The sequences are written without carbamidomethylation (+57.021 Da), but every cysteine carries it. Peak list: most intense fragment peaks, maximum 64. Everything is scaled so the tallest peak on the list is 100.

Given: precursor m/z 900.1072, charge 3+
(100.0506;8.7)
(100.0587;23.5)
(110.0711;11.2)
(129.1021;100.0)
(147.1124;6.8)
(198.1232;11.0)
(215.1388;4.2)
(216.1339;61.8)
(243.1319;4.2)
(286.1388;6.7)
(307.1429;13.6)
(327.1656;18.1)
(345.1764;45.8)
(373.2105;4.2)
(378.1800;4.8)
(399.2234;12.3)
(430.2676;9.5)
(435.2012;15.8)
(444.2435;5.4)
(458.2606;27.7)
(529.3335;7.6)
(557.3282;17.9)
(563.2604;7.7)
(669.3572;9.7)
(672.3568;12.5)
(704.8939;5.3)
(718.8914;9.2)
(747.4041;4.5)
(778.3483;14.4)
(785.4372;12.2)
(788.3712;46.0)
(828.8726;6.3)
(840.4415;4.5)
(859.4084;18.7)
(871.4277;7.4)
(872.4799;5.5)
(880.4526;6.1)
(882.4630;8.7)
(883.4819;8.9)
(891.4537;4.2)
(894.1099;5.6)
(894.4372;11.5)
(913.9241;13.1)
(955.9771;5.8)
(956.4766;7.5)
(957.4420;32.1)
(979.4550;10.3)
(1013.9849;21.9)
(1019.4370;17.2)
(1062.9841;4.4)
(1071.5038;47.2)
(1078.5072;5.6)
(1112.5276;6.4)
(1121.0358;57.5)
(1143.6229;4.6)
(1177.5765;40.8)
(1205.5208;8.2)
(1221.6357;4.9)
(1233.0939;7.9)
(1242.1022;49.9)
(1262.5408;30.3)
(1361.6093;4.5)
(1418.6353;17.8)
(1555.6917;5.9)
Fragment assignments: y1 +K = 147.11 | y2 +C = 307.14 | y3 +A = 378.18 | y4 +G = 435.20 | y5 +Q = 563.26 | y7 +PQ = 788.37 | y8 +A = 859.41 | y9 +C = 1019.44 | y10 +W = 1205.52 | y11 +G = 1262.54 | y12 +V = 1361.61 | y13 +G = 1418.64 | y14 +H = 1555.69 | y14++ = 778.35 | y15++ +T = 828.87 | y17++ +GL = 913.92 | y18++ +S = 957.44 | y19++ +I = 1013.98 | y20++ +D = 1071.50 | y21++ +V = 1121.04 | y22++ +I = 1177.58 | y23++ +E = 1242.10 | b2 +SK = 216.13 | b3 +E = 345.18 | b4 +I = 458.26 | b5 +V = 557.33 | b6 +D = 672.36 | b7 +I = 785.44 | b8 +S = 872.48 | b11 +GLT = 1143.62 | b13++ +HG = 669.36 | b14++ +V = 718.89 | b15++ +G = 747.40 | b16++ +W = 840.44 | b18++ +CA = 955.98 | y1-H2O = 129.10 | y20-NH3++ = 1062.98 | y21-NH3++ = 1112.53 | y23-H2O++ = 1233.09 | b2-H2O = 198.12 | b2-NH3++ = 100.06 | b3-H2O = 327.17 | a4 = 430.27 | a5 = 529.33 | parent-H2O+++ = 894.11 | parent-NH3+++ = 894.44 | int. LT = 215.14 | int. EI = 243.13 | immonium H = 110.07 | b18++ M+1 = 956.48
Proposed peptide: SKEIVDISGLTHGVGWCAPQQGACK (0.99)
PTMs: only the fixed ones | Formula: C115H184N34O37S2 | Precursor mass error: -0.2 ppm | Matched intensity: 90% | Backbone bonds with an ion: 21 of 24 | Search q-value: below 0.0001 | Observed mass: 2697.300 Da | Residues the ladder does not order: S1-K2, G9-L10, P19-Q20

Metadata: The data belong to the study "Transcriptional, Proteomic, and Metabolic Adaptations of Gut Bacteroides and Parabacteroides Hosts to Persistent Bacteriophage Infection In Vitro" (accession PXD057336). Peptides were produced with trypsin as the protease. MS instrument: Orbitrap Exploris 480 | fragmentation: HCD.